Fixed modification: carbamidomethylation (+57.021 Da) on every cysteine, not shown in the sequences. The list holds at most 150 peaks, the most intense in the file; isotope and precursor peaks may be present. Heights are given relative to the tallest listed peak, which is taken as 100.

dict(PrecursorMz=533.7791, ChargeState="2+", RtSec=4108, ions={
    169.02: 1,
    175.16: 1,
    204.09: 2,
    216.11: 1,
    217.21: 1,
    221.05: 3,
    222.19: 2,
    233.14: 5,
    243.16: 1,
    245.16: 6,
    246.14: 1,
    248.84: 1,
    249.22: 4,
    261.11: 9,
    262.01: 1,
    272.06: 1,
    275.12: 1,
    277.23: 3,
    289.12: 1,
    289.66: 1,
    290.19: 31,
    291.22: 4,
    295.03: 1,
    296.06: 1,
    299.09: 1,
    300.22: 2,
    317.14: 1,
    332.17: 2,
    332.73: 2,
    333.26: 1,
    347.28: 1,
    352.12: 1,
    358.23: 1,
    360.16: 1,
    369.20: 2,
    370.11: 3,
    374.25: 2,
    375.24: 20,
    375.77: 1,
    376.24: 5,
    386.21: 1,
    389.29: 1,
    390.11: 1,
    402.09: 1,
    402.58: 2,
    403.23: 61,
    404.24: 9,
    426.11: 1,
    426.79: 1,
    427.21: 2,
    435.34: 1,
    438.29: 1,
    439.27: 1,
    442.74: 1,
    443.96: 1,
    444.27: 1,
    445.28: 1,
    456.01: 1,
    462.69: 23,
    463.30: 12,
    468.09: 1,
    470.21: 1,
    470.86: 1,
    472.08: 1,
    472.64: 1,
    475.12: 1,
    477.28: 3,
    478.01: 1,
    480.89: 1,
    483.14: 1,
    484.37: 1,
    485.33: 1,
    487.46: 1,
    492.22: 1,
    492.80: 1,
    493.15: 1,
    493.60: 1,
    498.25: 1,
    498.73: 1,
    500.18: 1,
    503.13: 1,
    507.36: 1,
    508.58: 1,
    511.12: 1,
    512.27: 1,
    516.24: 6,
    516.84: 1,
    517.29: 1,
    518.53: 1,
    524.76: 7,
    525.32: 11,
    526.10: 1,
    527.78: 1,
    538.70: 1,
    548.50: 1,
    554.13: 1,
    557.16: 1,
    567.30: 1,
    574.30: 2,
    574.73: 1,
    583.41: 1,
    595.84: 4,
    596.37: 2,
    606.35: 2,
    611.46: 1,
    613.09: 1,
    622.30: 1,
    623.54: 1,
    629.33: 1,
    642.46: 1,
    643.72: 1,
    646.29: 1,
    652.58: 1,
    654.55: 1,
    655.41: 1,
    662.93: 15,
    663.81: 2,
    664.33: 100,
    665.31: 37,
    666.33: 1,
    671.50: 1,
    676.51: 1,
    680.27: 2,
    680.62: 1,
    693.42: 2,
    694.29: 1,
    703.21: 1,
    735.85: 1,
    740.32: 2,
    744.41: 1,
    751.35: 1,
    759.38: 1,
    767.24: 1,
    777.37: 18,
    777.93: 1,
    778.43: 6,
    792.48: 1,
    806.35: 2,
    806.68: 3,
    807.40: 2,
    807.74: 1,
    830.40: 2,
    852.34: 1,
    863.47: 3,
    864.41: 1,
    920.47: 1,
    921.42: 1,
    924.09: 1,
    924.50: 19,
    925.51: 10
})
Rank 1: AAFLPEYAGK, 99%
Modified residues: none
Chemical formula: C51H75N11O14
Backbone bonds with an ion: 4 of 9
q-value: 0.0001
From protein: Coatomer subunit alpha (AB1Y20_023311, A0AB34JGL1)
Position in protein: 1230-1239
Measured neutral mass: 1065.544 Da
Annotation:
* 290.19 = b3
* 375.24 = a4
* 403.23 = b4
* 404.24 = b4 iso1
* 462.69 = y8++
* 524.76 = precursor-H2O++
* 664.33 = y6
* 665.31 = y6 iso1
* 777.37 = y7
* 863.47 = b8
* 864.41 = b8 iso1
* 924.50 = y8
* 925.51 = y8 iso1

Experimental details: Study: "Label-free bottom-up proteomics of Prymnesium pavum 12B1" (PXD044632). Organism: Prymnesium parvum. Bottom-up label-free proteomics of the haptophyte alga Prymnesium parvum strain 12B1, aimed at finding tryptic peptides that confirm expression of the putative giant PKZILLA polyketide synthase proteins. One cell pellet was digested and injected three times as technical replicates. Sample conditions: strain: 12B1; material: lyophilized cell pellet; extract: tryptic peptides (urea/SDS lysate). Proteins were cut into peptides with trypsin. Instrument = Orbitrap Fusion; fragmentation = CID. Low-resolution MS/MS; allow 0.5 m/z on fragment masses.